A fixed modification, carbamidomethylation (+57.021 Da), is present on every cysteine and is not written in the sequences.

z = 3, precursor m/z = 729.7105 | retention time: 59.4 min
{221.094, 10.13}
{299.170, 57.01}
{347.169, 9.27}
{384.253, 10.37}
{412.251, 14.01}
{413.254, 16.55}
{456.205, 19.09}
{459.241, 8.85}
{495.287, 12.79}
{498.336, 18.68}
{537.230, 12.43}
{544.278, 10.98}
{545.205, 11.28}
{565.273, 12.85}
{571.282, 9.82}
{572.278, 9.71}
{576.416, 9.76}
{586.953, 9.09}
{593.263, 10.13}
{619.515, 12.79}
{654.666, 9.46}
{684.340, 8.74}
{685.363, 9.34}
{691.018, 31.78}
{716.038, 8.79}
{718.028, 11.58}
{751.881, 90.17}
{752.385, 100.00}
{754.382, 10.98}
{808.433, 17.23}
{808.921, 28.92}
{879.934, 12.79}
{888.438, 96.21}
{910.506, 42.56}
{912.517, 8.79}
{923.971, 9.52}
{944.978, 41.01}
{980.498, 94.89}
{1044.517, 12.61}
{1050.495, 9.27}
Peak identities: y4 at 498.336, y7 +PEW at 910.506, y12 2+ at 751.881, y13 2+ +L at 808.433, y14 2+ +C at 888.438, y15 2+ +L at 944.978, y16 2+ +A at 980.498, y17 2+ +Q at 1044.517, b3 +VQA at 299.170, b4 +L at 412.251, b5 +C at 572.278, b6 +L at 685.363, y3-NH3 at 384.253, y14-NH3 2+ at 879.934, internal PETQ at 456.205, internal PETQH at 593.263, y12 2+ isotope at 752.385
Putative IDs: {"VQALCLPETQHPEWPLLR": "90%"}
Modifications: only the fixed ones
Formula: C99H155N27O27S
Calculated monoisotopic mass: 2186.1306 Da
Mass error: -9.6 ppm
Precursor neutral mass: 2186.110 Da

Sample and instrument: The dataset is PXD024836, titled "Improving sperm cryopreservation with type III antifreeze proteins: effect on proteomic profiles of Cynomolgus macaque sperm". Conditions of this sample: organism: Macaca fascicularis; material: sperm. Peptides were generated by digestion with trypsin. These spectra were measured on timsTOF Pro.